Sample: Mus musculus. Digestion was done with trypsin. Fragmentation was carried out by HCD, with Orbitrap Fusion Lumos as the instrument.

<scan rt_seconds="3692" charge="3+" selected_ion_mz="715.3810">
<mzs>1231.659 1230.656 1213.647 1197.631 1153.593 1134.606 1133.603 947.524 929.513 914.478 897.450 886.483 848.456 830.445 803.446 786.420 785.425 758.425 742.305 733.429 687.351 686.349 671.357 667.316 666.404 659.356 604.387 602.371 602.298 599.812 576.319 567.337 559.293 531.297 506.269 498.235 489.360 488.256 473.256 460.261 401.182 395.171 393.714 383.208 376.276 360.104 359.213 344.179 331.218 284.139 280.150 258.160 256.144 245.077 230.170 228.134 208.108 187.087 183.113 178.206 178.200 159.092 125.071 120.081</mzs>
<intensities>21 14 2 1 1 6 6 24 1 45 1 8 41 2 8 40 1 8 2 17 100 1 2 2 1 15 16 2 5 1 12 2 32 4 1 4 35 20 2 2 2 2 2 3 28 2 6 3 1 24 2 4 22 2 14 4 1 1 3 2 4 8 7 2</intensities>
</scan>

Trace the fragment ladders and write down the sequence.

Precursor m/z = 715.3810, charge = 3+, neutral mass = 2143.121 Da.

For the y series, read from the C-terminus and start from water plus a proton (19.018):
y1 376.276: +357.258 = K(+229.16)
y2 489.360: +113.084 = L/I
y3 604.387: +115.027 = D
y4 733.429: +129.042 = E
y5 848.456: +115.027 = D
y6 947.524: +99.068 = V
y7 1133.603: +186.079 = W
y8 1230.656: +97.053 = P
MH+ exceeds the last y ion by 913.47, corresponding to a gap (residues unknown)

b ladder from the N-terminus, baseline proton = 1.007:
b1 359.213: +358.206 = E with the terminal +229.16
b2 488.256: +129.043 = E
b3 559.293: +71.037 = A
b4 687.351: +128.058 = Q
b5 786.420: +99.069 = V
b6 914.478: +128.058 = Q

With a calculated mass of 2143.120 Da, [TMT6plex]-EEAQVQPWVDEDLK[TMT6plex] is the matched peptide. These steps cannot tell L from I.

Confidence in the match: near certain, 99%
Labelled peaks: 687.351 = b4; 914.478 = b6; 848.456 = y5; 786.420 = b5; 489.360 = y2; 559.293 = b3; 376.276 = y1; 284.139 = internal PW; 947.524 = y6; 256.144 = internal PW-28; 488.256 = b2; 733.429 = y4; 604.387 = y3; 659.356 = a4; 1230.656 = y8; 230.170 = tag ion; 886.483 = a6; 758.425 = a5; 159.092 = imm(W); 1134.606 = y7 M+1; 359.213 = b1; 1133.603 = y7; 498.235 = internal PWVD; 531.297 = a3; 228.134 = internal QV; 383.208 = internal PWV; 460.261 = a2; 742.305 = internal PWVDED; 830.445 = y5-18; 360.104 = internal DED; 245.077 = internal DE; 401.182 = internal WVD; 929.513 = y6-18; 897.450 = b6-17; 331.218 = a1